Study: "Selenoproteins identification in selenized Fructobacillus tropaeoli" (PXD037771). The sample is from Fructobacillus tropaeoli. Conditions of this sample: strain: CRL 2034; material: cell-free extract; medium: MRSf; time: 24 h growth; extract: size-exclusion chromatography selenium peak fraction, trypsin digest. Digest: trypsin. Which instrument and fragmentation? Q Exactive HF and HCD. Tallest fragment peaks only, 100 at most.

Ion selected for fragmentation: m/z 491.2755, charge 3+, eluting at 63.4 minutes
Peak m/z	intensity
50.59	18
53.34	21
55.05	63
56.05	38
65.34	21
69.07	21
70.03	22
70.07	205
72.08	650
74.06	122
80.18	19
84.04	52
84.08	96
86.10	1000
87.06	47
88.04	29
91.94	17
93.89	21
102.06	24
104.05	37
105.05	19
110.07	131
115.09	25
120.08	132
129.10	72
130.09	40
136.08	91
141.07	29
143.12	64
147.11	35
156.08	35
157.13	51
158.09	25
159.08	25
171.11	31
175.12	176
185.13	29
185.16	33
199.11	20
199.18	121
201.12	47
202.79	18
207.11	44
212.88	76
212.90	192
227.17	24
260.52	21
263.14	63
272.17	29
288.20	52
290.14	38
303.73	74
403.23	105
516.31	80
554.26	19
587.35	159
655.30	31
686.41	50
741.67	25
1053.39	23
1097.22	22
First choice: TPSTNATLVALLDR
Conf.: secure
Modifications: none | Theoretical neutral mass: 1470.8042 Da | Mass error: +0.3 ppm | Matched intensity: 62% | From protein: Na+/H+ antiporter NhaC/MleN (NhaC) (nhaC, A0A3F3HCS3) | Position in protein: 286-299 | Precursor neutral mass: 1470.805 Da | Order not fixed by the main ion series: T1-P2, S3-L8
Annotation: 86.10 imm. L/I, 72.08 imm. V, 70.07 imm. P, 175.12 y1+, 587.35 y5+, 74.06 a1+, 199.18 int LL-CO, 403.23 y3+, 516.31 y4+, 157.13 int AL-CO, 686.41 y6+, 87.06 imm. N, 290.14 y2+, 655.30 b7-H2O+, 171.11 a2+, 185.13 int AL, 88.04 imm. D, 158.09 y1-NH3+, 227.17 int LL, 199.11 b2+, 554.26 b6-H2O+